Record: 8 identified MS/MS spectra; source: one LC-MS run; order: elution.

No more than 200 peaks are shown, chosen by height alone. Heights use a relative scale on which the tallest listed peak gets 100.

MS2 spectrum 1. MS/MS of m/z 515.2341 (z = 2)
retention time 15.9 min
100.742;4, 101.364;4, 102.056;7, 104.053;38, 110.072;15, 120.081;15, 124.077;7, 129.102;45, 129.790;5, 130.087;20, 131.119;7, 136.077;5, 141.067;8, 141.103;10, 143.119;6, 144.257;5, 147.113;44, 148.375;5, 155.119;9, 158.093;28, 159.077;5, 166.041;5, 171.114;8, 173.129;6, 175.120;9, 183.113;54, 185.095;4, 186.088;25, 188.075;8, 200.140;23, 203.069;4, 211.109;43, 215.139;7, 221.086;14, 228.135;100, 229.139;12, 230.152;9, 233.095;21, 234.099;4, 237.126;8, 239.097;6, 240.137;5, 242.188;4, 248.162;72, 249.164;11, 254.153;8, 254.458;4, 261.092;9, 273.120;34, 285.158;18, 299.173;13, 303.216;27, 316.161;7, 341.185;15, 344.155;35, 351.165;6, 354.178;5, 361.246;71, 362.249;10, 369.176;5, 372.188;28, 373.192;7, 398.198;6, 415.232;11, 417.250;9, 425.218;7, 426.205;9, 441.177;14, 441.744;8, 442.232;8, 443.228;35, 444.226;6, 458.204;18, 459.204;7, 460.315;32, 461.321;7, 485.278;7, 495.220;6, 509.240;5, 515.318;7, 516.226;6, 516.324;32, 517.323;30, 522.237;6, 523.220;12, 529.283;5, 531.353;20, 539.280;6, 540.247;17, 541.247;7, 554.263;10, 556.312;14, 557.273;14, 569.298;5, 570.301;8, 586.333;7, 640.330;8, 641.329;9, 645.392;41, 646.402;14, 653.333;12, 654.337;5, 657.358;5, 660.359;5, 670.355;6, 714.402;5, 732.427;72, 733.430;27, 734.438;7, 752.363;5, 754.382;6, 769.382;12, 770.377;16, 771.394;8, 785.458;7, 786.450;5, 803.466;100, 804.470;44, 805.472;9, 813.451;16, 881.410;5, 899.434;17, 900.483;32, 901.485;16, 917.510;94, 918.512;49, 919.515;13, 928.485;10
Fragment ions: 147.113 = y1; 248.162 = y2; 569.298 = y5; 640.330 = y6; 769.382 = y7; 261.092 = b2; 129.102 = y1-H2O; 130.087 = y1-NH3; 230.152 = y2-H2O; 752.363 = y7-NH3; 881.410 = y8-NH3; 233.095 = a2; 102.056 = immonium E; 104.053 = immonium M; 120.081 = immonium F; 234.099 = a2 isotope; 249.164 = y2 isotope
Hits:
#1 MEEASSFTK: highly likely
Monoisotopic mass: 1028.4485 Da
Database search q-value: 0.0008
Order not shown by the fragments: M1-E2, S5-F7
Apparently also in the isolation window: INASNAVITK, charge 2, m/z 515.80; its peaks: 228.135 = b2; 299.173 = b3; 361.246 = y3; 460.315 = y4; 531.353 = y5; 645.392 = y6; 670.355 = b7; 732.427 = y7; 803.466 = y8; 917.510 = y9

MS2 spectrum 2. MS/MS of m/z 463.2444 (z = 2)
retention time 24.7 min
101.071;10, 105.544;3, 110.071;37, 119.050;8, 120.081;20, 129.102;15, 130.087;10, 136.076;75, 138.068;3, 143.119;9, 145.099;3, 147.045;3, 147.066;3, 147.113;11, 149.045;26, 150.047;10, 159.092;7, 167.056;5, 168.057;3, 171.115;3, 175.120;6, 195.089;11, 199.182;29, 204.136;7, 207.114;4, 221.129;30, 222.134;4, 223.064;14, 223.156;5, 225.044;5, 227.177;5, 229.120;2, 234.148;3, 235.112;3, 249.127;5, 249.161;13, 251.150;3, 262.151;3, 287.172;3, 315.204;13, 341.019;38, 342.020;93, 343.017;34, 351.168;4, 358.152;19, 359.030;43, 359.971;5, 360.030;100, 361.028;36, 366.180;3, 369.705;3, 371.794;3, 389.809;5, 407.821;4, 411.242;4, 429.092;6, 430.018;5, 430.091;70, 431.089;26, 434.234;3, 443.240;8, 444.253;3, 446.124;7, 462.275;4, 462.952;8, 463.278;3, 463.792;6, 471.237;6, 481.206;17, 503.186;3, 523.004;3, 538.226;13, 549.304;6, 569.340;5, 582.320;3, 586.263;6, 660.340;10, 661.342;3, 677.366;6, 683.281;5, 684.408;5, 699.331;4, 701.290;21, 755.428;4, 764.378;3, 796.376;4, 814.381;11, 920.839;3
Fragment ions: 147.113 = y1; 315.204 = y3; 549.304 = y5; 677.366 = y6; 249.127 = b2; 129.102 = y1-H2O; 130.087 = y1-NH3; 660.340 = y6-NH3; 221.129 = a2; 101.071 = immonium Q; 120.081 = immonium F; 222.134 = a2 isotope; 661.342 = y6-NH3 isotope
Hits:
#1 TFQSFPAK: highly likely
Monoisotopic mass: 924.4705 Da
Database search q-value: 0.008
Order not shown by the fragments: T1-F2, S4-F5, P6-A7

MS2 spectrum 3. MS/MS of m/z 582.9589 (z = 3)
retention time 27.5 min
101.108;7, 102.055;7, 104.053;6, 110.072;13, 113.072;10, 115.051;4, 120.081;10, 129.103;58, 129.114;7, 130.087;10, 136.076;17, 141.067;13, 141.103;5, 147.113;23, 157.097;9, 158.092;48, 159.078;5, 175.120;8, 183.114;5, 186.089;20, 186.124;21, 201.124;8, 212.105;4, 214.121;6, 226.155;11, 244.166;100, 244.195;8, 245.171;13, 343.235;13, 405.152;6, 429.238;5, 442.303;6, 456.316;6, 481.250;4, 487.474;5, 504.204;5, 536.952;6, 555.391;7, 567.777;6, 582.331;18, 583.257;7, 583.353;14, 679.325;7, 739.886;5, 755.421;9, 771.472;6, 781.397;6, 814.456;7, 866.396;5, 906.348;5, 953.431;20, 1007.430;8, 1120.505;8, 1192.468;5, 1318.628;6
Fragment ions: 147.113 = y1; 244.166 = y2; 343.235 = y3; 442.303 = y4; 555.391 = y5; 771.472 = y7; 781.397 = y14++; 186.089 = b2; 1192.468 = b11; 129.103 = y1-H2O; 130.087 = y1-NH3; 226.155 = y2-H2O; 158.092 = a2; 141.067 = int TG-H2O; 159.078 = int TG; 429.238 = int TDIV; 101.108 = immonium K; 102.055 = immonium E; 104.053 = immonium M; 245.171 = y2 isotope
Hits:
#1 NATGMKEDETDIVVPK: highly likely
Monoisotopic mass: 1745.8506 Da
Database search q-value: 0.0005
Order not shown by the fragments: N1-A2, T3-E9, T10-D11

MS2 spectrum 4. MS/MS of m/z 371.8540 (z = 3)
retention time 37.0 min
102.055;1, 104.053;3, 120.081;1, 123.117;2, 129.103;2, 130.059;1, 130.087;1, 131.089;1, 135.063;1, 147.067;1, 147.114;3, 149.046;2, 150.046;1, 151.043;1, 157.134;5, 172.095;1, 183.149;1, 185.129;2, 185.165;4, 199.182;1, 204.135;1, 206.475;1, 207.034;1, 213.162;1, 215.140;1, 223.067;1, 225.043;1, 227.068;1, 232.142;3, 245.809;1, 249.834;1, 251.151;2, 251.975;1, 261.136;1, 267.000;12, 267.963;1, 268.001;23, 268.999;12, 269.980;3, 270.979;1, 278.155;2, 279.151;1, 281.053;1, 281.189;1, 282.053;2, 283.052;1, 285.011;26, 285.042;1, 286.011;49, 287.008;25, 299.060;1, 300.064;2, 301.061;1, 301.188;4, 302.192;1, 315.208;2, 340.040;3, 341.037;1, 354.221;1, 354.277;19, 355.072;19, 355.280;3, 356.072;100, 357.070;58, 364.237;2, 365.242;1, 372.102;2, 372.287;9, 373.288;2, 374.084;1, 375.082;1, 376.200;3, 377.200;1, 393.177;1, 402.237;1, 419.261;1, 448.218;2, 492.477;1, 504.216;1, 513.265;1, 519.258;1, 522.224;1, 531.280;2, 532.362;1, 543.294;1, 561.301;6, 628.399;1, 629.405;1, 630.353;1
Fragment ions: 147.114 = y1; 278.155 = y2; 393.177 = y3; 522.224 = y4; 251.151 = b2; 364.237 = b3; 129.103 = y1-H2O; 130.087 = y1-NH3; 504.216 = y4-H2O; 102.055 = immonium E; 104.053 = immonium M; 365.242 = b3 isotope
Hits:
#1 IHLPMEDMK: highly likely
Monoisotopic mass: 1112.5358 Da
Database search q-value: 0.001
Order not shown by the fragments: I1-H2, P4-M5

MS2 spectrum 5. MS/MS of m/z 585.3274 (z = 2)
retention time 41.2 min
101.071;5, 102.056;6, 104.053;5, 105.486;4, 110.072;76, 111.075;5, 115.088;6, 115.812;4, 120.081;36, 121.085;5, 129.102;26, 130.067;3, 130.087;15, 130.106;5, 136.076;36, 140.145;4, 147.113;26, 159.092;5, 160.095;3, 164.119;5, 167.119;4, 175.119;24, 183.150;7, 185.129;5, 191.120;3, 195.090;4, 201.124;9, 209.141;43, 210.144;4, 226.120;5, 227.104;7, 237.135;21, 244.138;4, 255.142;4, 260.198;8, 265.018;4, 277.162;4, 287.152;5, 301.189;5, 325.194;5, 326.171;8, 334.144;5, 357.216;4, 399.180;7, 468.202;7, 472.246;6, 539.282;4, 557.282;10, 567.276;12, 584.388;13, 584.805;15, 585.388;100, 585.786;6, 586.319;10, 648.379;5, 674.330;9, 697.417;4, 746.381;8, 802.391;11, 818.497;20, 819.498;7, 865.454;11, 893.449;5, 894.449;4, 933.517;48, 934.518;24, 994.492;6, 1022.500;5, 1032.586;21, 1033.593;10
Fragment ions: 175.119 = y1; 648.379 = y5; 818.497 = y7; 933.517 = y8; 1032.586 = y9; 237.135 = b2; 209.141 = a2; 101.071 = immonium Q; 110.072 = immonium H; 120.081 = immonium F; 111.075 = immonium H isotope; 121.085 = immonium F isotope; 210.144 = a2 isotope; 819.498 = y7 isotope; 934.518 = y8 isotope; 1033.593 = y9 isotope
Hits:
#1 HVDGIFQVVR: almost certain
Monoisotopic mass: 1168.6353 Da
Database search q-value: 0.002
Order not shown by the fragments: G4-I5, F6-V9

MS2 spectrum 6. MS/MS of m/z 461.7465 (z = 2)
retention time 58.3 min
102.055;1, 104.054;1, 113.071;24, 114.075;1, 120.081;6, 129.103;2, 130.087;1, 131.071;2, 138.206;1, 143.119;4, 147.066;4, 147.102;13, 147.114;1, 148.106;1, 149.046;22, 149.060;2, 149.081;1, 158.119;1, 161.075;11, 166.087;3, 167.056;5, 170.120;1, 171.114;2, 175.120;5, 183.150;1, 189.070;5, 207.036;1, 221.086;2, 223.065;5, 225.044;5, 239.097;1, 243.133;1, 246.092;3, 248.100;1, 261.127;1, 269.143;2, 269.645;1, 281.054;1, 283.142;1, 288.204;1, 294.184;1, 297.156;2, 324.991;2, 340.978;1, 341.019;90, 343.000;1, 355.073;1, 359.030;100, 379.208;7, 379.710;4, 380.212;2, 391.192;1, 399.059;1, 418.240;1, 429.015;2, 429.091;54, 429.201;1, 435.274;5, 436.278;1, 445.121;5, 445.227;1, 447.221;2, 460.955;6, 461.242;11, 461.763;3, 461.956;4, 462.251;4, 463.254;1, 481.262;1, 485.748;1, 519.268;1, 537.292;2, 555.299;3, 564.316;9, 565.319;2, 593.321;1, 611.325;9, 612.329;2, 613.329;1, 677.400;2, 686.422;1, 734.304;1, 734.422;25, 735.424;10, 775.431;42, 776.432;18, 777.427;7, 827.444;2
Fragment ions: 175.120 = y1; 288.204 = y2; 435.274 = y3; 564.316 = y4; 677.400 = y5; 734.422 = y6; 189.070 = b2; 246.092 = b3; 161.075 = a2; 102.055 = immonium E; 104.054 = immonium M; 120.081 = immonium F; 436.278 = y3 isotope; 565.319 = y4 isotope; 735.424 = y6 isotope
Hits:
#1 GMGLEFLR: highly likely
Monoisotopic mass: 921.4742 Da
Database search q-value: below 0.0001
Order not shown by the fragments: G1-M2

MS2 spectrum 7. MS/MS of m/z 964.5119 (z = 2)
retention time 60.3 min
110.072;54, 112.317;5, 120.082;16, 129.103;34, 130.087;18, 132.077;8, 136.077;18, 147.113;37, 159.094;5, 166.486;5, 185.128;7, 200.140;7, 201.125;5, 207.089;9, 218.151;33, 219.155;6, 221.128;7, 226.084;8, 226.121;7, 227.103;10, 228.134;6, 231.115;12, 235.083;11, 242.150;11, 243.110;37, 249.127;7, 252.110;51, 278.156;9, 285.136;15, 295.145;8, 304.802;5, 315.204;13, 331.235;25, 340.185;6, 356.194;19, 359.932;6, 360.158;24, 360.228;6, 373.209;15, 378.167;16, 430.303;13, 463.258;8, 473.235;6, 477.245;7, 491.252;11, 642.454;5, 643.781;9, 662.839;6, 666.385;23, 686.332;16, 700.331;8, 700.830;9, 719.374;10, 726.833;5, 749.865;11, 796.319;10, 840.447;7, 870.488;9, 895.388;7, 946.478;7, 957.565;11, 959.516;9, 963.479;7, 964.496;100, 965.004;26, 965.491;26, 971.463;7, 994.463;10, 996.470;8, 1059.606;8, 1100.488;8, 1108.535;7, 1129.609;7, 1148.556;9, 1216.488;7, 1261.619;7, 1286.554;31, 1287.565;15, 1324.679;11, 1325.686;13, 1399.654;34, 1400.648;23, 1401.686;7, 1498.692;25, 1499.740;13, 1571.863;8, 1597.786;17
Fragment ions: 147.113 = y1; 218.151 = y2; 331.235 = y3; 430.303 = y4; 642.454 = y6; 957.565 = y9; 1324.679 = y12; 662.839 = y12++; 840.447 = y15++; 249.127 = b2; 378.167 = b3; 491.252 = b4; 719.374 = b6; 971.463 = b8; 1100.488 = b9; 1286.554 = b11; 643.781 = b11++; 1399.654 = b12; 700.331 = b12++; 1498.692 = b13; 749.865 = b13++; 1597.786 = b14; 129.103 = y1-H2O; 130.087 = y1-NH3; 200.140 = y2-H2O; 201.125 = y2-NH3; 231.115 = b2-H2O; 360.158 = b3-H2O; 473.235 = b4-H2O; 221.128 = a2; 463.258 = a4; 185.128 = int AI; 110.072 = immonium H; 120.082 = immonium F; 219.155 = y2 isotope; 700.830 = b12++ isotope; 1287.565 = b11 isotope; 1325.686 = y12 isotope; 1400.648 = b12 isotope
Hits:
#1 FTELLDDHEDAIVVLAK: almost certain
Monoisotopic mass: 1926.9939 Da
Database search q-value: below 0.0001
Order not shown by the fragments: F1-T2, D7-H8, D10-A11

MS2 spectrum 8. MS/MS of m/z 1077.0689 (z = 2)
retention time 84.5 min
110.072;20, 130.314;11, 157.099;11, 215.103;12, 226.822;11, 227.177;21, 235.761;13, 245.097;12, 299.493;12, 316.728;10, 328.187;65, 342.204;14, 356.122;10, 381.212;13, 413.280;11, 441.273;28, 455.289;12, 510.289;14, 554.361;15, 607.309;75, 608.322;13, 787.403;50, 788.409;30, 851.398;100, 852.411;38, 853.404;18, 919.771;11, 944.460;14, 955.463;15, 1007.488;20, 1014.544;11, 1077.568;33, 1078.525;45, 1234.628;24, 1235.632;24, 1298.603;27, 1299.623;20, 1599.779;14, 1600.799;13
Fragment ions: 381.212 = y3; 607.309 = y5; 851.398 = y7; 1007.488 = y9; 1298.603 = y12; 1599.779 = y15; 215.103 = b2; 328.187 = b3; 441.273 = b4; 554.361 = b5; 787.403 = y7-CH4SO; 157.099 = int GV; 227.177 = int LL; 245.097 = int PM[Oxidation]; 342.204 = int DLL; 455.289 = int DLLI; 788.409 = y7-CH4SO isotope
Hits:
#1 VDLLITSLGYAGVPM[Oxidation]PEFSK: highly likely
Monoisotopic mass: 2152.1126 Da
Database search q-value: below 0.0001
Order not shown by the fragments: V1-D2, T6-L8, G9-A11, G12-V13, P14-M15, P16-E17, F18-K20

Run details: Species of origin: Saccharomyces cerevisiae. The study screens AMPylated (and phosphorylated) proteins in yeast mitochondria from wild-type cells and cells lacking the SelO-family AMPylase Fmp40. Percoll-purified mitochondria from both strains were analysed label-free, alongside Trx3-myc pull-downs from both backgrounds. A role for Atp16 serine 29 modification in ATP synthase coupling was then tested with point mutants. The sample: material: mitochondria; genotype: wild type; method: Orbitrap Exploris 480, DDA positive mode. The digest was prepared with trypsin. The fragments were produced by HCD.